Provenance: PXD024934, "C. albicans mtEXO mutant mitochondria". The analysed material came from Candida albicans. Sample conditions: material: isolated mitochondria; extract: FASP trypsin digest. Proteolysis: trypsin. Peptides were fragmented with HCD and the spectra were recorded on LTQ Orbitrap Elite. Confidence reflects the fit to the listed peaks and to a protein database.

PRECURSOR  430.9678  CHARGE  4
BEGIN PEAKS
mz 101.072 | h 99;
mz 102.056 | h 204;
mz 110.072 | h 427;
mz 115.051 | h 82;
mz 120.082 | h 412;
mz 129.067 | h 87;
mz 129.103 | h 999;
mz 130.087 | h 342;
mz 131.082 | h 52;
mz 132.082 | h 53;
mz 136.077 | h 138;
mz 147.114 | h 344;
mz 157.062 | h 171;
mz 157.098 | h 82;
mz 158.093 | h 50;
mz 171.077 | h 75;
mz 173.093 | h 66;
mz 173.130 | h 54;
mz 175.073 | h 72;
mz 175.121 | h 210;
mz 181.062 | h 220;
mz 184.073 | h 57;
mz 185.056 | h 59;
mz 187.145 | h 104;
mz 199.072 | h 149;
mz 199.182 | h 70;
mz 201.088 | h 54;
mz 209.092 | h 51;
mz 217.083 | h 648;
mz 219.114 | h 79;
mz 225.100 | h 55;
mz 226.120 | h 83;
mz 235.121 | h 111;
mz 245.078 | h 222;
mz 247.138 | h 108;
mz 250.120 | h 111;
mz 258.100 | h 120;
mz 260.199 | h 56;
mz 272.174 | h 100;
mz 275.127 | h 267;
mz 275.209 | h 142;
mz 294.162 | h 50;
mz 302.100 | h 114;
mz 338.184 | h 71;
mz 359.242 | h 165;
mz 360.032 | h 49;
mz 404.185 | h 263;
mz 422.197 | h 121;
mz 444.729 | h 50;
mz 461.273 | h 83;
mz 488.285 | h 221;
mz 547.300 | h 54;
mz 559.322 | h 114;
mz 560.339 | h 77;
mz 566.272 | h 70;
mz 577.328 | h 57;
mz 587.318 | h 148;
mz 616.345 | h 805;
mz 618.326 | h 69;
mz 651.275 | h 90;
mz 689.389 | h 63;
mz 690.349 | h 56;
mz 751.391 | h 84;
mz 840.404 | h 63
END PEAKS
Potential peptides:
1. HHFVNTPHSTSESIK	90%
Mods: none
Calculated mass: 1719.8329 Da
Precursor mass error: +5.3 ppm
Intensity explained: 36%
Bonds covered: 6 of 14
Protein match: Glycine cleavage system P protein (GCV2, A0A1D8PE97)
Residues: 766-780
Protein's organism: Candida albicans
Identified fragments: 102.056 imm E | 110.072 imm H | 120.082 imm F | 129.103 y1-H2O | 130.087 y1-NH3 | 147.114 y1 | 260.199 y2 | 275.127 b2 | 404.185 b3-H2O | 422.197 b3 | 444.729 y8 2+ | 751.391 y7